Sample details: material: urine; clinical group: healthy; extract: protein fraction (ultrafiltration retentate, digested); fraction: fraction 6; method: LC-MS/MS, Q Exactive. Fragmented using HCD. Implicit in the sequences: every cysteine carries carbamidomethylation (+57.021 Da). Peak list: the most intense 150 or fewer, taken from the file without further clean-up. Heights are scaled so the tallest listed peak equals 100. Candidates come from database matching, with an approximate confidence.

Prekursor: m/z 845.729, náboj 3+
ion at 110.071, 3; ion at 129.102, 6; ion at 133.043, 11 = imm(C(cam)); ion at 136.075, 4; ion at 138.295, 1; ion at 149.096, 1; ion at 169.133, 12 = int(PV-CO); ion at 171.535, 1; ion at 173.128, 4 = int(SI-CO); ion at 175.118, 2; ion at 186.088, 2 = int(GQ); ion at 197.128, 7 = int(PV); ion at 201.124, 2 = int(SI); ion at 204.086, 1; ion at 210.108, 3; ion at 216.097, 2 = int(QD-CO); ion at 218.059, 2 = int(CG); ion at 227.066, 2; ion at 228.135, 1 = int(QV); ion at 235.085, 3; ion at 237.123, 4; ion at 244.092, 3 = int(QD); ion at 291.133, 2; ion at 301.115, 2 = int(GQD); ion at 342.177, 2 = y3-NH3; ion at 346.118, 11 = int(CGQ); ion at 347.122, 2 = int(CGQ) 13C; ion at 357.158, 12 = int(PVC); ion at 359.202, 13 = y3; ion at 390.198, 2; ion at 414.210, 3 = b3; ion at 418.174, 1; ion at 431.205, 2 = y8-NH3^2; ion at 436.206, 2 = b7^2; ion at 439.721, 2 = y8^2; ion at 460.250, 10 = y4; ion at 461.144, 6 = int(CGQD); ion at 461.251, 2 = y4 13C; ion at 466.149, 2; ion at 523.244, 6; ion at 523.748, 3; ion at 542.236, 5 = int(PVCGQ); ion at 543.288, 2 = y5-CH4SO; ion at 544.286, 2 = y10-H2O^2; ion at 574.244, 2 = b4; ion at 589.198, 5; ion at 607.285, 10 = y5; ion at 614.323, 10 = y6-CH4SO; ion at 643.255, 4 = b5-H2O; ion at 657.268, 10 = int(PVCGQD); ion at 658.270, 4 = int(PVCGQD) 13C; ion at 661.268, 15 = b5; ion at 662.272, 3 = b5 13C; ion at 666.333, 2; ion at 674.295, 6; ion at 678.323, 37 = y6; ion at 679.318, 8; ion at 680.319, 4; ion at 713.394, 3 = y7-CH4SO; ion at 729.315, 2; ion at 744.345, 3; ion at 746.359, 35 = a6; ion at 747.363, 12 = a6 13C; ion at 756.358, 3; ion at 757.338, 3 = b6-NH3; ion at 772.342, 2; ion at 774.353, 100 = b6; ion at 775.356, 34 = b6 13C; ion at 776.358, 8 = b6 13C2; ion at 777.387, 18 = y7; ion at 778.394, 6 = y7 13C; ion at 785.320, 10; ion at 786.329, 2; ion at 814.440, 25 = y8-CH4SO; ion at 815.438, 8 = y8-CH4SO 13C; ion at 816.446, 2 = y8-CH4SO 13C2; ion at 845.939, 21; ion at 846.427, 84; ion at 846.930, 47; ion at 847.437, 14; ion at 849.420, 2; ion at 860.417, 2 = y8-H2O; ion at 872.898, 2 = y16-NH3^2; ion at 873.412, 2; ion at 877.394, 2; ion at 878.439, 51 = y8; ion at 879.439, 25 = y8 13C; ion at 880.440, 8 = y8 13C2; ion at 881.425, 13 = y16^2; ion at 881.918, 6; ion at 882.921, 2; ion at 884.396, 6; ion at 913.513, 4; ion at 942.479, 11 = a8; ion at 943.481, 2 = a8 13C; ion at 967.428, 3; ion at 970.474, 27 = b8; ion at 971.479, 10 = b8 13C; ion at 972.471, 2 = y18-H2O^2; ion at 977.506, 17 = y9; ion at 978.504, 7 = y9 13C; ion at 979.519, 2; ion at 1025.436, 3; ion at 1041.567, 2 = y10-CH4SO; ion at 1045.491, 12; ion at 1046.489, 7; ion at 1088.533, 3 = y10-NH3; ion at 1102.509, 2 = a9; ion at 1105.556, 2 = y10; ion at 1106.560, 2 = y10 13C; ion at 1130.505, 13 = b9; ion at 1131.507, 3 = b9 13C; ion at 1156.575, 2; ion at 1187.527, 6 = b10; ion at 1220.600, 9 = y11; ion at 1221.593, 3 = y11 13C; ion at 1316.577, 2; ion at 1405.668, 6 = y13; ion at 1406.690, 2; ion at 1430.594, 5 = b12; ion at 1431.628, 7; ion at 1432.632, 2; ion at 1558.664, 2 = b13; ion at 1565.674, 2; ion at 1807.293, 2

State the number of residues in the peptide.
22 amino acid residues.

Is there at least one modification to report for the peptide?
Yes (oxidation on M18).

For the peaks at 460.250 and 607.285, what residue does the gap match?
Observed 147.035, residue mass 147.035, matched to methionine (M) with oxidation.

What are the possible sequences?
RQECSIPVCGQDQVTVAM(+15.99)TPRS
Posterior probability: 0.99